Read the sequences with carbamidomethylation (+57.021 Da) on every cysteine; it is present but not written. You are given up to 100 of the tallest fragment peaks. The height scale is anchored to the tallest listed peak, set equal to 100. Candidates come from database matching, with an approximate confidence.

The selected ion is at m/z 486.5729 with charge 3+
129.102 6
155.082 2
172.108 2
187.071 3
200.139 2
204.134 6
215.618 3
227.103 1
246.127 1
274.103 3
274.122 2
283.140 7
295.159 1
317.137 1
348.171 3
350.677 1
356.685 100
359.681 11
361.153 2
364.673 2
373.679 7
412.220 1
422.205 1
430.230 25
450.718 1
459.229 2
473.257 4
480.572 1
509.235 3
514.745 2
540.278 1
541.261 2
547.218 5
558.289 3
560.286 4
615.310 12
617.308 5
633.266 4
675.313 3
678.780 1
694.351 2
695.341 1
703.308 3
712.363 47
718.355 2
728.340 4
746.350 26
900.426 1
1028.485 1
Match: AKCLSGEPGQPEGK 99%
PTMs: only the fixed ones
Error: -0.8 ppm
Cleavages seen: 9 of 13
Neutral mass: 1456.697 Da
Residues the ladder does not order: A1-K2, C3-L4, P11-E12, G13-K14
Assignments: 129.10 = y1-H2O, 155.08 = int(PG), 187.07 = int(GE), 200.14 = b2, 204.13 = y2, 215.62 = y4++, 227.10 = int(EP), 246.13 = int(CL-CO), 274.10 = int(SGE), 274.12 = int(CL), 283.14 = int(PGQ), 348.17 = y7-NH3++, 356.69 = y7++, 361.15 = int(CLS), 364.67 = b7-H2O++, 373.68 = b7++, 412.22 = y4-H2O, 422.21 = b8++, 430.23 = y4, 450.72 = b9++, 473.26 = b4, 480.57 = precursor-H2O+++, 509.24 = int(PGQPE), 514.75 = b10++, 540.28 = y5-H2O, 541.26 = y5-NH3, 558.29 = y5, 560.29 = b5, 615.31 = y6, 617.31 = b6, 694.35 = y7-H2O, 695.34 = y7-NH3, 712.36 = y7, 718.36 = a7, 728.34 = b7-H2O, 746.35 = b7, 900.43 = b9, 1028.49 = b10

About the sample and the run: Sample details: run type: standard. Fragmentation: HCD. Origin: chemical peptide synthesis.